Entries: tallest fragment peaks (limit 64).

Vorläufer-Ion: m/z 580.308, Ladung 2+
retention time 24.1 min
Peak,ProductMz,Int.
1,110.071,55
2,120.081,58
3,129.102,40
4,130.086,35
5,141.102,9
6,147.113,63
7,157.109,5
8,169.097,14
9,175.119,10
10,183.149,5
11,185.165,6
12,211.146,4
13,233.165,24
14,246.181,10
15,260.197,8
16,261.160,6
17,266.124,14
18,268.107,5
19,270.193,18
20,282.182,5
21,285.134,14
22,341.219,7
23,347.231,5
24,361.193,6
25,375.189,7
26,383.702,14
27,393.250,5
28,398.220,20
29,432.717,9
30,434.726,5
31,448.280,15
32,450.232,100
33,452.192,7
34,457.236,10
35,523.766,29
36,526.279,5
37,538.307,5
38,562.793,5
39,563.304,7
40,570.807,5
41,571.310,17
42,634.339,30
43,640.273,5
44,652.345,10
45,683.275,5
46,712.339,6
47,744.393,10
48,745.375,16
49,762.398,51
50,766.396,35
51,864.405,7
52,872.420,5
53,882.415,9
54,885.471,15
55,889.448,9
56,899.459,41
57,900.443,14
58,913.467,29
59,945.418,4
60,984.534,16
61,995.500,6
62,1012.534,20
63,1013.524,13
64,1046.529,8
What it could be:
#1 IFHQADTSLK: 99%
Modified residues: none
Molecular formula: C52H82N14O16
Calculated monoisotopic mass: 1158.6033 Da
Explained intensity: 66%
Backbone bonds with an ion: 9 of 9
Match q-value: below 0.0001
From protein: Long-chain-fatty-acid--CoA ligase 6 (Acsl6, Q91WC3)
Position in protein: 377-386
Organism: Mus musculus
Peak identities:
  147.113 y1
  260.197 y2
  347.231 y3
  448.280 y4
  563.304 y5
  634.339 y6
  762.398 y7
  899.459 y8
  450.232 y8++
  1046.529 y9
  523.766 y9++
  261.160 b2
  398.220 b3
  526.279 b4
  712.339 b6
  129.102 y1-H2O
  130.086 y1-NH3
  744.393 y7-H2O
  745.375 y7-NH3
  882.415 b8-H2O
  995.500 b9-H2O
  233.165 a2
  571.310 prec-H2O++
  266.124 int HQ
  285.134 int FH
  452.192 int HQAD
  110.071 Imm-H
  120.081 Imm-F

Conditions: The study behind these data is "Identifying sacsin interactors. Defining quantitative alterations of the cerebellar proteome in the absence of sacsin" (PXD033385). The study's record names Homo sapiens and Mus musculus. Conditions of this sample: strain: C57BL/6; material: cerebellum; genotype: Sacs knockout; extract: whole tissue lysate (8 M urea); method: Orbitrap Exploris 480. The proteins underwent trypsin digestion. Fragmentation = HCD.